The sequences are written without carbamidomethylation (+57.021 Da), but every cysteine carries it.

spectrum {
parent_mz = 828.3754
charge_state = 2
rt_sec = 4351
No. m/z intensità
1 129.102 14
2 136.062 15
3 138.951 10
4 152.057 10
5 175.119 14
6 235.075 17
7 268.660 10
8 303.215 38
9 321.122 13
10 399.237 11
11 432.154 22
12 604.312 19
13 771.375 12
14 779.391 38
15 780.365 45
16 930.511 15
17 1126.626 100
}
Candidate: SM[Oxidation]S[Phospho]QPVLNVEGDKR
Certainty: likely
Other candidates: S[Phospho]M[Oxidation]SQPVLNVEGDKR (unlikely)
The doubt is over which residue is modified.
Source protein: Spindle-defective protein 5 (spd-5, P91349)
Position in protein: 23-36
Species: Caenorhabditis elegans
Neutral mass: 1654.736 Da
Peak labels, assuming the first:
175.119	y1
235.075	b2
303.215	y2
432.154	b4-H3PO4
604.312	y5
779.391	p-H3PO4++
930.511	y8
1126.626	y10

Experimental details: Taxon: Caenorhabditis elegans. Recorded for this sample: material: whole animals, neuronal proteins labelled by TurboID; genotype: pkc-1(nj3) loss of function; pan-neuronal TurboID; time: young adult; extract: streptavidin-enriched proteins, phosphopeptides. Enzyme: trypsin. MS2 spectra: HCD, acquired on Q Exactive HF.